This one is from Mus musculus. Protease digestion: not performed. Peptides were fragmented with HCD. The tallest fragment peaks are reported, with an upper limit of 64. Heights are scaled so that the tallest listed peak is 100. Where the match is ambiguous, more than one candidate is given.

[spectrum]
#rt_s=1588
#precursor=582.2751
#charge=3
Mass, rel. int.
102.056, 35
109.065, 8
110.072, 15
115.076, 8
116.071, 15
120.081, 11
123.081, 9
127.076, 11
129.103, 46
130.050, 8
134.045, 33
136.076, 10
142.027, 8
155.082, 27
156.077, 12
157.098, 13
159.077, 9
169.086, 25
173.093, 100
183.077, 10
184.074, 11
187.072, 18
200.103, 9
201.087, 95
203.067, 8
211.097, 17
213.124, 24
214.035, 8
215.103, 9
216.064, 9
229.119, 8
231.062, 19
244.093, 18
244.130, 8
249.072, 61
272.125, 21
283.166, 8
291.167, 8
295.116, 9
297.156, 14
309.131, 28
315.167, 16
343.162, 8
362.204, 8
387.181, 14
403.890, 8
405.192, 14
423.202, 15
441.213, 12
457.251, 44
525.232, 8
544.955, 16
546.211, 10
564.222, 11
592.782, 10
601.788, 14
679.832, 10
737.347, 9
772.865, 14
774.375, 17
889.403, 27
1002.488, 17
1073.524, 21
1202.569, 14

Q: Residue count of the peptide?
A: The peptide is 18 residues long.

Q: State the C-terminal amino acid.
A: Glycine (G)

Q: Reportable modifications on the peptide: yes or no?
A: Modifications to report: none.

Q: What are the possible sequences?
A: AEADGVEALDSTSHAKSG
Estimated probability: 99%

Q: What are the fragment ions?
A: [(291.167, "y3 +KSG"), (362.204, "y4 +A"), (774.375, "y8"), (889.403, "y9 +D"), (1002.488, "y10 +L"), (1073.524, "y11 +A"), (1202.569, "y12 +E"), (601.788, "y12²⁺"), (679.832, "y14²⁺ +GV"), (737.347, "y15²⁺ +D"), (772.865, "y16²⁺ +A"), (201.087, "b2 +AE"), (272.125, "b3 +A"), (592.782, "y12-H2O²⁺"), (183.077, "b2-H2O"), (525.232, "b6-H2O"), (173.093, "a2"), (244.130, "a3"), (244.093, "int ADG"), (343.162, "int ADGV"), (102.056, "imm. E"), (110.072, "imm. H")]

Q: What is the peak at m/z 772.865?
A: m/z 772.865, ion y16²⁺, the last 16 residues (ADGVEALDSTSHAKSG), charge 2+.